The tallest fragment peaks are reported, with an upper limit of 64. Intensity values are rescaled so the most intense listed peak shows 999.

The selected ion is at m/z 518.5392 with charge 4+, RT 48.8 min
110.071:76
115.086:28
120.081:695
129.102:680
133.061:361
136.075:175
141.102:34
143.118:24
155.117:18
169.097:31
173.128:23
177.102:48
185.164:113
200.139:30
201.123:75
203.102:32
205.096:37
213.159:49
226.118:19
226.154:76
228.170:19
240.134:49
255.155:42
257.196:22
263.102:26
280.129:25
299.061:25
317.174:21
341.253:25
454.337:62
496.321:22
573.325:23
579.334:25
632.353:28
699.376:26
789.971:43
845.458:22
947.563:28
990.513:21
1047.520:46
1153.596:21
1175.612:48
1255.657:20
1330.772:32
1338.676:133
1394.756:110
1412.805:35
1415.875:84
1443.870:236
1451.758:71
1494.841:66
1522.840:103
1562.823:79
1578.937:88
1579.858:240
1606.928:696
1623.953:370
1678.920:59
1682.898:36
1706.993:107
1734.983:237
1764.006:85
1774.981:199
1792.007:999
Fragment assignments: 133.061 y1 +N, 280.129 y2 +F, 213.159 b2 +LV, 341.253 b3 +K, 454.337 b4 +I, 947.563 b8, 1330.772 b12, 1443.870 b13 +L, 1606.928 b14 +Y, 1734.983 b15 +Q, 1792.007 b16 +G, 263.102 y2-NH3, 1774.981 b16-NH3, 185.164 a2, 1415.875 a13, 1578.937 a14, 1706.993 a15, 1764.006 a16, 177.102 int(GF-CO), 205.096 int(GF), 228.170 int(VK), 120.081 imm F, 136.075 imm Y
Leading candidate: LVKIYKSDGIRGLYQGFN
How sure: 0.99
Other candidates: none found
Modified residues: none
Molecular formula: C96H151N25O26
Monoisotopic mass: 2070.1262 Da
Bond coverage: 10 of 17
Protein's organism: Bos taurus
Neutral mass: 2070.128 Da
Order taken from the database: L1-V2, Y5-D8, G9-G12

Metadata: Taxonomy: Bos taurus. The analysis was done without digesting the sample with a protease.